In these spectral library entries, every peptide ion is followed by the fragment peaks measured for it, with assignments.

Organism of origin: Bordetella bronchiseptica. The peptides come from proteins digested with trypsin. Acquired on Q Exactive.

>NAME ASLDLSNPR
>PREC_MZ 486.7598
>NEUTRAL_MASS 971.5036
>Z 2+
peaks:
(102.0555 6)
(104.5453 4)
(104.5494 4)
(104.5559 10)
(112.0873 4) immonium R-NH3
(113.0711 11)
(115.0870 4)
(115.5965 3)
(129.1023 7)
(131.0817 26) a2+
(140.0816 6)
(141.0666 16) b2-H2O+
(157.1337 12)
(158.0927 6) y1-NH3+
(159.0764 44) b2+
(173.1285 38) internal-SL-CO
(175.1192 22) y1+
(183.0744 4)
(183.1127 10) internal-SL-H2O
(183.1647 5)
(185.1284 5)
(187.0718 29)
(201.1233 30) internal-SL
(207.5738 4)
(215.1377 5)
(229.1187 19) internal-LD
(233.4554 3)
(243.1340 6)
(254.1495 11) b3-H2O+
(255.1453 36) y2-NH3+
(258.1086 10)
(272.1732 23) y2+
(290.3275 3)
(303.1779 9)
(316.1495 14) internal-SLD
(342.2078 4)
(357.1759 5)
(359.2399 8)
(365.5506 4)
(369.1833 6)
(386.2148 6) y3+
(387.1868 5) b4+
(418.2020 6)
(461.4787 3)
(473.2471 58) y4+
(586.3319 68) y5+
(602.3277 19)
(683.3464 4)
(701.3588 100)
(712.4285 4)
(715.4113 10)
(766.7191 4)
(786.4456 11)
(814.4458 19) y7+
Conf.: firm

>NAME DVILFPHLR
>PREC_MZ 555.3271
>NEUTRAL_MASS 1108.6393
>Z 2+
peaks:
(102.0555 3)
(104.3658 3)
(104.3720 7)
(110.0719 9) immonium H
(120.0810 100) immonium F
(127.0869 6)
(129.1021 8)
(130.0866 6)
(136.0758 6)
(142.0855 6)
(143.1180 76)
(147.1127 9)
(159.0918 3)
(169.0190 3)
(171.1129 24)
(175.1192 18) y1+
(177.1021 6)
(187.1078 85) a2+
(199.1805 15) internal-IL-CO
(201.0871 3)
(205.0969 11)
(211.7160 3)
(213.1586 3) internal-VI
(215.1026 60) b2+
(218.1505 17)
(221.8070 2)
(227.1752 14) internal-IL
(228.1815 3)
(235.1186 18) internal-PH
(243.1342 3)
(244.1661 8)
(251.1494 4) internal-HL
(261.6604 3) y4++
(272.1718 5)
(277.1184 7)
(283.1676 3)
(288.2029 3) y2+
(300.1542 6)
(300.1881 4) a3+
(318.1795 3)
(328.1862 34) b3+
(329.1853 12)
(347.1951 3)
(408.2358 4) y3-NH3+
(417.4634 5)
(419.2284 3)
(425.2606 6) y3+
(436.2128 3)
(447.2231 5)
(494.2614 15)
(505.2884 11) y4-NH3+
(522.3149 66) y4+
(566.2934 4)
(621.6123 3)
(623.3005 10)
(669.3826 42) y5+
(736.3859 7)
(765.4259 5)
(782.4661 46) y6+
(793.4089 23)
(794.3961 4)
(895.5538 17) y7+
(940.4756 20)
(1123.5876 3)
Conf.: firm